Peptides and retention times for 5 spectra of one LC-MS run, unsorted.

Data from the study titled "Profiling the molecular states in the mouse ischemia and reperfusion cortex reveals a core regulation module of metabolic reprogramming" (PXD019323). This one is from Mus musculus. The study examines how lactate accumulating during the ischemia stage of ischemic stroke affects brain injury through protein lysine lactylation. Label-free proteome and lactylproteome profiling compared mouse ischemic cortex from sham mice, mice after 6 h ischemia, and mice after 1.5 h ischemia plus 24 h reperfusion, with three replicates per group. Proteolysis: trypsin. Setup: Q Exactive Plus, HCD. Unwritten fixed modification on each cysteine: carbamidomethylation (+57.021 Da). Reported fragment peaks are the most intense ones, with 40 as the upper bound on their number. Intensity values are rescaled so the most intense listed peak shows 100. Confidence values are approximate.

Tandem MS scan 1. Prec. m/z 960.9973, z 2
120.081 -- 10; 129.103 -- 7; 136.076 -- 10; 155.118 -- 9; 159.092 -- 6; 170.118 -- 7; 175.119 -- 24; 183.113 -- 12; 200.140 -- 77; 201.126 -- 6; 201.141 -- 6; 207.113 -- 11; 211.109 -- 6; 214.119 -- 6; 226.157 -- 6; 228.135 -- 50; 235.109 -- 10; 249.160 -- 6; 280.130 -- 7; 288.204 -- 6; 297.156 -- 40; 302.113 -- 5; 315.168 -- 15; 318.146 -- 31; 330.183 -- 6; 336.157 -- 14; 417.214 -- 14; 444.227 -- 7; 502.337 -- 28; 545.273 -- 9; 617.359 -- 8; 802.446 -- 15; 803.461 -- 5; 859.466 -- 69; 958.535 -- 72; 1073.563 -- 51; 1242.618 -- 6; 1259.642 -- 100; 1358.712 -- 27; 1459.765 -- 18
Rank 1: NISFTVWDVGGQDK(+86.04)IR
Posterior probability: 90%
Explained peaks: 175.119 is y1+ | 288.204 is y2+ | 502.337 is y3+ | 617.359 is y4+ | 802.446 is y6+ | 859.466 is y7+ | 958.535 is y8+ | 1073.563 is y9+ | 1259.642 is y10+ | 1358.712 is y11+ | 1459.765 is y12+ | 228.135 is b2+ | 315.168 is b3+ | 1242.618 is y10-NH3+ | 211.109 is b2-NH3+ | 297.156 is b3-H2O+ | 444.227 is b4-H2O+ | 545.273 is b5-H2O+ | 200.140 is a2+ | 183.113 is IS-H2O internal | 201.126 is IS internal | 207.113 is SF-CO internal | 214.119 is VGG internal | 235.109 is SF internal | 302.113 is WD internal | 318.146 is SFT-H2O internal | 336.157 is SFT internal | 120.081 is imm(F) | 159.092 is imm(W) | 201.141 is a2+ 13C
Eluted at 41.4 min

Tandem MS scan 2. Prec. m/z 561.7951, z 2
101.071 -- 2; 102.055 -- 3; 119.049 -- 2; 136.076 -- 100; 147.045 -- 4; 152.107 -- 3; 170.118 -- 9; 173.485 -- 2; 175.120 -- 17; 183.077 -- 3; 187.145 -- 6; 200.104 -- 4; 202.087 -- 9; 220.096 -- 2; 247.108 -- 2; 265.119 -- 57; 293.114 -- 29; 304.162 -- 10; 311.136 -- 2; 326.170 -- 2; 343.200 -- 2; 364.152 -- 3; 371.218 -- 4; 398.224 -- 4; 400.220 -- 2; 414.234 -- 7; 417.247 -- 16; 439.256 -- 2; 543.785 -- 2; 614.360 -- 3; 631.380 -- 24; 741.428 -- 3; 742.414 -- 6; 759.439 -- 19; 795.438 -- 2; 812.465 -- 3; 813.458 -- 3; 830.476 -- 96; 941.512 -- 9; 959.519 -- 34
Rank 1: YEAQK(+86.04)LER
Posterior probability: 90%
Explained peaks: 175.120 is y1+ | 304.162 is y2+ | 417.247 is y3+ | 631.380 is y4+ | 759.439 is y5+ | 830.476 is y6+ | 959.519 is y7+ | 293.114 is b2+ | 364.152 is b3+ | 400.220 is y3-NH3+ | 741.428 is y5-H2O+ | 742.414 is y5-NH3+ | 371.218 is y5-H2O++ | 812.465 is y6-H2O+ | 941.512 is y7-H2O+ | 265.119 is a2+ | 200.104 is AQ internal | 343.200 is QK(+86.04) internal | 414.234 is AQK(+86.04) internal | 101.071 is imm(Q) | 102.055 is imm(E) | 136.076 is imm(Y)
Eluted at 13.1 min

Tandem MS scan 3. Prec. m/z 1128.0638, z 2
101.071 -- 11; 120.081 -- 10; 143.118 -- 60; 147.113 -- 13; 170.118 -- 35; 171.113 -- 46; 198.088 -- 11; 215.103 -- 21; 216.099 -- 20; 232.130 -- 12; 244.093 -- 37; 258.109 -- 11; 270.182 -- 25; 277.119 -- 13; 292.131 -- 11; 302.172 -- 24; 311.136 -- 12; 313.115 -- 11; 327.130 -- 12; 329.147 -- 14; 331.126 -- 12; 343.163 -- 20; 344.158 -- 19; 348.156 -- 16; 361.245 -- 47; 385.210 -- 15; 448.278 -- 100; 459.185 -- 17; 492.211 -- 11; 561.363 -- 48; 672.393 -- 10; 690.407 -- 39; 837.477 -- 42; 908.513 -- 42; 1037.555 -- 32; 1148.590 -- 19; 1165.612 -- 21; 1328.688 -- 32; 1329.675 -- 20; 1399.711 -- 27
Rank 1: GIVDQSQQAYQEAFEISK(+86.04)K
Posterior probability: 90%
Explained peaks: 147.113 is y1+ | 361.245 is y2+ | 448.278 is y3+ | 561.363 is y4+ | 690.407 is y5+ | 837.477 is y6+ | 908.513 is y7+ | 1037.555 is y8+ | 1165.612 is y9+ | 1328.688 is y10+ | 1399.711 is y11+ | 171.113 is b2+ | 270.182 is b3+ | 385.210 is b4+ | 672.393 is y5-H2O+ | 1148.590 is y9-NH3+ | 143.118 is a2+ | 198.088 is QS-H2O internal | 215.103 is VD internal | 216.099 is QS internal | 244.093 is DQ internal | 258.109 is QE internal | 277.119 is FE internal | 292.131 is YQ internal | 302.172 is SK(+86.04) internal | 311.136 is QEA-H2O internal | 313.115 is DQS-H2O internal | 329.147 is QEA internal | 331.126 is DQS internal | 343.163 is VDQ internal | 344.158 is QSQ internal | 348.156 is EAF internal | 459.185 is DQSQ internal | 492.211 is AYQE internal | 101.071 is imm(Q) | 120.081 is imm(F)
Eluted at 34.8 min

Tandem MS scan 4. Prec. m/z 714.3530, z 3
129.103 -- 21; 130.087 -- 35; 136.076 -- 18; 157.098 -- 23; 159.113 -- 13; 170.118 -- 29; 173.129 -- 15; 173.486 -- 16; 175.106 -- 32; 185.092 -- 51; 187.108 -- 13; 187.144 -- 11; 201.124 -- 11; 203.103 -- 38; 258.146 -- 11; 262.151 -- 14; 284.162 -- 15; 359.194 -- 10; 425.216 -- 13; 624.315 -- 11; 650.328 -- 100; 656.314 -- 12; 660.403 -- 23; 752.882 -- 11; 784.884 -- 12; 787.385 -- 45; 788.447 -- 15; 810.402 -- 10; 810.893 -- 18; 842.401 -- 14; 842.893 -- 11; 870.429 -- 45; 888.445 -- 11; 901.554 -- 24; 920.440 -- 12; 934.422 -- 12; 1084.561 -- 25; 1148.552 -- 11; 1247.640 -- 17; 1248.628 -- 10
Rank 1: TTVGVDGSLYK(+86.04)M(+15.99)HPQYSR
Posterior probability: 90%
Explained peaks: 262.151 is y2+ | 425.216 is y3+ | 650.328 is y5+ | 787.385 is y6+ | 934.422 is y7+ | 1148.552 is y8+ | 656.314 is y9++ | 784.884 is y12++ | 842.401 is y13++ | 920.440 is y15++ | 203.103 is b2+ | 359.194 is b4+ | 870.429 is y7-CH4SO+ | 1084.561 is y8-CH4SO+ | 624.315 is y9-CH4SO++ | 752.882 is y12-CH4SO++ | 810.402 is y13-CH4SO++ | 888.445 is y15-CH4SO++ | 185.092 is b2-H2O+ | 284.162 is b3-H2O+ | 175.106 is a2+ | 129.103 is VG-CO internal | 157.098 is VG internal | 173.129 is TV-CO internal | 201.124 is TV internal | 258.146 is TVG internal | 136.076 is imm(Y)
Eluted at 21.0 min

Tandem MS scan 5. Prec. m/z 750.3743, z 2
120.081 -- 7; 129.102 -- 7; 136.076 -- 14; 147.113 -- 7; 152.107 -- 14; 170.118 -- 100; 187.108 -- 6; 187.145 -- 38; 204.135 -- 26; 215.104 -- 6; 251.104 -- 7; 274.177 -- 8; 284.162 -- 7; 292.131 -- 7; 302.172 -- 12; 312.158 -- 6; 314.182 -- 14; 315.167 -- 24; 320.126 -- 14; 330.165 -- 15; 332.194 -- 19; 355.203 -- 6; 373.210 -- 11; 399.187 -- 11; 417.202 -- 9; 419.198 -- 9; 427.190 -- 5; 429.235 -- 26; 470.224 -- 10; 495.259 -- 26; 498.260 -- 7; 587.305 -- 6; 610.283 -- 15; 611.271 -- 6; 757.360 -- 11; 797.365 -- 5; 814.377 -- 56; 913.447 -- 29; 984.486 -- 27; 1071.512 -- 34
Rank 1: VDK(+86.04)SAVGFDYQGK
Posterior probability: 90%
Explained peaks: 147.113 is y1+ | 204.135 is y2+ | 332.194 is y3+ | 495.259 is y4+ | 610.283 is y5+ | 757.360 is y6+ | 814.377 is y7+ | 913.447 is y8+ | 984.486 is y9+ | 1071.512 is y10+ | 215.104 is b2+ | 429.235 is b3+ | 587.305 is b5+ | 129.102 is y1-H2O+ | 314.182 is y3-H2O+ | 315.167 is y3-NH3+ | 498.260 is b4-H2O+ | 187.108 is a2+ | 274.177 is K(+86.04)S-CO internal | 284.162 is K(+86.04)S-H2O internal | 292.131 is YQ internal | 302.172 is K(+86.04)S internal | 320.126 is GFD internal | 330.165 is DK(+86.04) internal | 373.210 is K(+86.04)SA internal | 399.187 is DK(+86.04)S-H2O internal | 417.202 is DK(+86.04)S internal | 419.198 is VGFD internal | 120.081 is imm(F) | 136.076 is imm(Y)
Eluted at 23.1 min